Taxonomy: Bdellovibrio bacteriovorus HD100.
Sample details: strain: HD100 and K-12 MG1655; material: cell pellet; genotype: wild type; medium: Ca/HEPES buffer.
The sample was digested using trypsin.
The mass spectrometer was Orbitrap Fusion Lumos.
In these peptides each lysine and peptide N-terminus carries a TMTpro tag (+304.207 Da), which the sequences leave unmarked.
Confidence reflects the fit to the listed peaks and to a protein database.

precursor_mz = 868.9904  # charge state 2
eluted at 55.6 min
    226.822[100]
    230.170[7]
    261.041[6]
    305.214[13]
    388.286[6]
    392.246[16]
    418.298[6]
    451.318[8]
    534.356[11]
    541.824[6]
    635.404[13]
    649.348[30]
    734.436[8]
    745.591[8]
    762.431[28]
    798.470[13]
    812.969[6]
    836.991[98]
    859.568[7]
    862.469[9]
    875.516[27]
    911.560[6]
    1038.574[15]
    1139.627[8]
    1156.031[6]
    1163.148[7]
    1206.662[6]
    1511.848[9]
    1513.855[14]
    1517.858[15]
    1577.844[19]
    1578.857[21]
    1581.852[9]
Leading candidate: SQEIIYTM[Oxidation]K
Confidence: 99%
Molecular formula: C65[13C]14H131N13[15N]4O23S | Theoretical neutral mass: 1735.9676 Da | Precursor mass error: -0.8 ppm | Backbone bonds with an ion: 7 of 8 | Species: Bdellovibrio bacteriovorus
Matched peaks: 451.318 y1; 862.469 y4; 392.246 b1; 649.348 b3; 762.431 b4; 875.516 b5; 1038.574 b6; 1139.627 b7; 534.356 y2-CH4SO; 635.404 y3-CH4SO; 798.470 y4-CH4SO; 734.436 a4; 836.991 parent-CH4SO^2; 305.214 cleaved tag